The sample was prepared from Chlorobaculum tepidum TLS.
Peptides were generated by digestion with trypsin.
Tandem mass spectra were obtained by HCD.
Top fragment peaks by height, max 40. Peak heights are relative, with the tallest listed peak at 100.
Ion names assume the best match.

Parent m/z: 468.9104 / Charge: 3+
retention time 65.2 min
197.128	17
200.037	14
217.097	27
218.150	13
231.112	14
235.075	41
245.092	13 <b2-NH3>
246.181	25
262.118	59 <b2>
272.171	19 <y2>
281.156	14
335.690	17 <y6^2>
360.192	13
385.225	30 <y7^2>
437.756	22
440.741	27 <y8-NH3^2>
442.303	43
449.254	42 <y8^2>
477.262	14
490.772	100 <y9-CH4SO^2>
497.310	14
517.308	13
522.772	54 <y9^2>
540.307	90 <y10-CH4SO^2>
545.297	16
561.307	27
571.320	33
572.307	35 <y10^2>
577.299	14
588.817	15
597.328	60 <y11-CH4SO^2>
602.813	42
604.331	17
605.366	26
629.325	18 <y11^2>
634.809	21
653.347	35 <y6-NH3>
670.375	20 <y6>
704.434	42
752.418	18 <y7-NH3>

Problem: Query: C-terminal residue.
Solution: R, that is, arginine.

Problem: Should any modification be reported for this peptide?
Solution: Reportable modification: yes; oxidation on M4.

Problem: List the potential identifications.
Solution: FNVM(ox)QVGQGRPR (confidence 99%)

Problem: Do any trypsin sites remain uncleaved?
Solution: Missed cleavages: none.

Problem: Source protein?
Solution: Uncharacterized protein (CT0681, Q8KEK7), residues 306 to 317.

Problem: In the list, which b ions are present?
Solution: b2.

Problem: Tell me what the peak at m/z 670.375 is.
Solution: Peak at m/z 670.375, assigned y6: the last 6 residues (GQGRPR), charge 1+.